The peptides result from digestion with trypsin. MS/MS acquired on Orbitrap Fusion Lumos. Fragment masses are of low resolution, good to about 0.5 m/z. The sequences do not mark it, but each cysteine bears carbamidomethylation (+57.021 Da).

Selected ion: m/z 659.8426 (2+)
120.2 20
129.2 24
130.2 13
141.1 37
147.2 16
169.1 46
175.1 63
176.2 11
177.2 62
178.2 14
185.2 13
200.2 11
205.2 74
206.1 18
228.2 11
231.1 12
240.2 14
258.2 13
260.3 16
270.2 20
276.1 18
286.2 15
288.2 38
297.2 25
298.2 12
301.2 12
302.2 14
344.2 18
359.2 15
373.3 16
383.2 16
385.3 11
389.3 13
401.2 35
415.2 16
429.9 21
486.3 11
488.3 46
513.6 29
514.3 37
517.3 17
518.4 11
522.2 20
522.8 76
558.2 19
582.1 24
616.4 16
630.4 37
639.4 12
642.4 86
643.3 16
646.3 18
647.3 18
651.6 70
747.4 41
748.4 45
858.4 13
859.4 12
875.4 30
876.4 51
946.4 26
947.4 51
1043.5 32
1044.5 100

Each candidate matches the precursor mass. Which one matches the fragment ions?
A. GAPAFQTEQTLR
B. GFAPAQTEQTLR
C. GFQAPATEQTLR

GFAPAQTEQTLR, candidate B.

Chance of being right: 0.99
Peak annotations:
mz,ion
205.2,b_2
651.6,prec-NH3++
175.1,y_1
177.2,a_2
747.4,y_6
288.2,y_2
1043.5,y_9
875.4,y_7
946.4,y_8
270.2,y_2-H2O
120.2,imm F
276.1,b_3
646.3,y_5
517.3,y_4
373.3,b_4
389.3,y_3
258.2,b_3-H2O
858.4,y_7-NH3